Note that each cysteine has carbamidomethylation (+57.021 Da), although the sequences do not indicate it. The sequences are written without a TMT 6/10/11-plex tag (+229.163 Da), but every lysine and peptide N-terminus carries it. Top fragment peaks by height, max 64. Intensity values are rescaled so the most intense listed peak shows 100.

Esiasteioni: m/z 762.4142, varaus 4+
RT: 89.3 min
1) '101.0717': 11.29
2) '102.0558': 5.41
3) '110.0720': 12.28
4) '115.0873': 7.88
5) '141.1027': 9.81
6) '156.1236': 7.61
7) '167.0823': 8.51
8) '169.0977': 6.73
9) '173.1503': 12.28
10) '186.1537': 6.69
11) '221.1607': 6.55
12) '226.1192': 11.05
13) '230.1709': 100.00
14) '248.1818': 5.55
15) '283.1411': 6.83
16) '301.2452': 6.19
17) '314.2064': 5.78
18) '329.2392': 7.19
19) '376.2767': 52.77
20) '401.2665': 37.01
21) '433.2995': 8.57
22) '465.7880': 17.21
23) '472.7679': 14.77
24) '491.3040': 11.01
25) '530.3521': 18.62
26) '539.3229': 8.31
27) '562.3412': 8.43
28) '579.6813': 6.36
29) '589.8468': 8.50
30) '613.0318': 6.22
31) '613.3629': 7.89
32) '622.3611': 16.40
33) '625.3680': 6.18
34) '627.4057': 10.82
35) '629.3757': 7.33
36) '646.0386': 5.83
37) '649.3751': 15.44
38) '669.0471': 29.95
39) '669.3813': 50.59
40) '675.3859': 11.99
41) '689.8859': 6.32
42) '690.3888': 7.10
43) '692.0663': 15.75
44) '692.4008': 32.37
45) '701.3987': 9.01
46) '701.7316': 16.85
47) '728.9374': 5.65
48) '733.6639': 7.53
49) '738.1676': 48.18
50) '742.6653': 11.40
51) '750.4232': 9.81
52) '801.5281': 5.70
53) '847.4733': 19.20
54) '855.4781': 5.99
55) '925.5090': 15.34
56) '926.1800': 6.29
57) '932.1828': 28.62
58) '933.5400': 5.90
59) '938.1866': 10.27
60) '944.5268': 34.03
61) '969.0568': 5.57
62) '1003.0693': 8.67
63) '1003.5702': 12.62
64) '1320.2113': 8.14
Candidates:
#1 VKDEFTAEKEAS[+79.9663]PPTSADK (very high, 99%)
Formula: C120[13C]16H221N26[15N]4O45P; Error: +6.4 ppm; Explained intensity: 45%; Backbone bonds with an ion: 16 of 18; Source protein: Microtubule-associated protein 2 (Map2, P20357); Measured neutral mass: 3045.628 Da; Order not shown by the fragments: K2-D3, K9-E10
Fragment ions:
| m/z | ion |
|---|---|
| 376.2767 | y1+ |
| 491.3040 | y2+ |
| 562.3412 | y3+ |
| 649.3751 | y4+ |
| 750.4232 | y5+ |
| 847.4733 | y6+ |
| 944.5268 | y7+ |
| 472.7679 | y7++ |
| 329.2392 | b1+ |
| 801.5281 | b3+ |
| 401.2665 | b3++ |
| 465.7880 | b4++ |
| 539.3229 | b5++ |
| 589.8468 | b6++ |
| 625.3680 | b7++ |
| 689.8859 | b8++ |
| 622.3611 | b10+++ |
| 646.0386 | b11+++ |
| 1003.0693 | b12-H3PO4++ |
| 301.2452 | a1+ |
| 102.0558 | immonium E |
| 230.1709 | whole tag |
| 690.3888 | b8++ isotope |
| 1003.5702 | b12-H3PO4++ isotope |

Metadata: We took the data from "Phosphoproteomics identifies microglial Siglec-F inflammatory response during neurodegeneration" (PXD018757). This sample is of Mus musculus origin. Conditions of this sample: method: TMT labelled, phosphopeptide enrichment, LC-MS/MS. Enzyme: trypsin. Peptides were fragmented with HCD.